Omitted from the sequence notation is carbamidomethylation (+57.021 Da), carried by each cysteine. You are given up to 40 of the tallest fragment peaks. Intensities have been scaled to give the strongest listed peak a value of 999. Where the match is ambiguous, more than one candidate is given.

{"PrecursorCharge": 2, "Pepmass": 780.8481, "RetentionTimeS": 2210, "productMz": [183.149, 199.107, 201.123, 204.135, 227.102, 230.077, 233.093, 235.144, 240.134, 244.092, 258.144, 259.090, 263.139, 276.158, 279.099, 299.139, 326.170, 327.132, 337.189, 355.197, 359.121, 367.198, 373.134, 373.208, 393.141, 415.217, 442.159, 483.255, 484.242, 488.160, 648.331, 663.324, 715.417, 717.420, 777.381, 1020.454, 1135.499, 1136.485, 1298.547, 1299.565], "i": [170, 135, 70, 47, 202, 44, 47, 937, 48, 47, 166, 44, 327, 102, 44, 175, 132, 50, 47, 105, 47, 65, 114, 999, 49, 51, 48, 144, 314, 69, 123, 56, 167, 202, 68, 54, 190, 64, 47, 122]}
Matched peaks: int(PE-CO) = 199.107 | int(PE) = 227.102 | int(DN) = 230.077 | a2 = 235.144 | int(NE) = 244.092 | y2-H2O = 258.144 | int(EE) = 259.090 | b2 = 263.139 | y2 = 276.158 | int(YD) = 279.099 | int(YY-CO) = 299.139 | int(YY) = 327.132 | y3-H2O = 355.197 | int(DNE) = 359.121 | int(NEE) = 373.134 | y3 = 373.208 | int(YDN) = 393.141 | int(YYD) = 442.159 | y4-H2O = 483.255 | y4-NH3 = 484.242 | int(DNEE) = 488.160 | y5 = 648.331 | y6 = 777.381 | y8 = 1020.454 | y9 = 1135.499 | y10 = 1298.547
Plausible peptides:
* VYYDNEEFQPEK, probability 0.99
PTMs: none; Theoretical neutral mass: 1559.6780 Da; Cleavages seen: 7 of 11; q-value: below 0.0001; Measured neutral mass: 1559.682 Da

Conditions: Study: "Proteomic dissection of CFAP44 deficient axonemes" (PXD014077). Taxon: Leishmania mexicana MHOM/GT/2001/U1103. The sample: strain: MHOM/GT/2001/U1103 Cas9 T7; material: flagellar skeletons (axonemes) of promastigotes; genotype: parental (Cas9 T7); extract: detergent- and salt-insoluble flagellar skeleton fraction. Peptides were produced with trypsin as the protease. Recorded with HCD fragmentation (instrument: Q Exactive).